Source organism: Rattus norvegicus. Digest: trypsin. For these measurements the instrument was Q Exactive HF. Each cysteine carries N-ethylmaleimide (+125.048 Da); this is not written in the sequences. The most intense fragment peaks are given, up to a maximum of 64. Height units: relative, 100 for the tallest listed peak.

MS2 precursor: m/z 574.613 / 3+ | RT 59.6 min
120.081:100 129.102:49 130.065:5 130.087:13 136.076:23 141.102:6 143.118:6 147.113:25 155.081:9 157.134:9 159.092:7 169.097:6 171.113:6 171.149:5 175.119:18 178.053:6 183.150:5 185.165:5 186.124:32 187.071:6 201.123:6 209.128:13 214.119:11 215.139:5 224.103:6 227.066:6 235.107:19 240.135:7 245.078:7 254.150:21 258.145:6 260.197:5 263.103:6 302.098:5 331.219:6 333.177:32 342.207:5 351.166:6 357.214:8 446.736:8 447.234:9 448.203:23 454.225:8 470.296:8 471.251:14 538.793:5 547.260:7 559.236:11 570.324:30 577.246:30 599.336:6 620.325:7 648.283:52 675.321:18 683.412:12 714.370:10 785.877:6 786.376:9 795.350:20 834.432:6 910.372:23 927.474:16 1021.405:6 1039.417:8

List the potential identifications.
NVKEVLEDFAEDGEK
Assignment confidence: very high

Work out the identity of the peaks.
  120.081 imm. F
  129.102 y(1)-H2O
  130.087 y(1)-NH3
  147.113 y(1)
  186.124 a(2)
  187.071 internal GE
  214.119 b(2)
  227.066 internal ED-H2O
  235.107 internal DF-CO
  245.078 internal ED
  258.145 y(2)-H2O
  263.103 internal DF
  302.098 internal EDG
  333.177 y(3)
  357.214 internal VKE
  448.203 y(4)
  454.225 b(4)-NH3
  470.296 internal KEVL
  471.251 b(4)
  559.236 y(5)-H2O
  570.324 b(5)
  577.246 y(5)
  648.283 y(6)
  683.412 b(6)
  795.350 y(7)
  910.372 y(8)
  927.474 b(8)
  1021.405 y(9)-H2O
  1039.417 y(9)

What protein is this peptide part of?
Dynamin-like GTPase OPA1, mitochondrial (Opa1, Q2TA68), residues 909 to 923.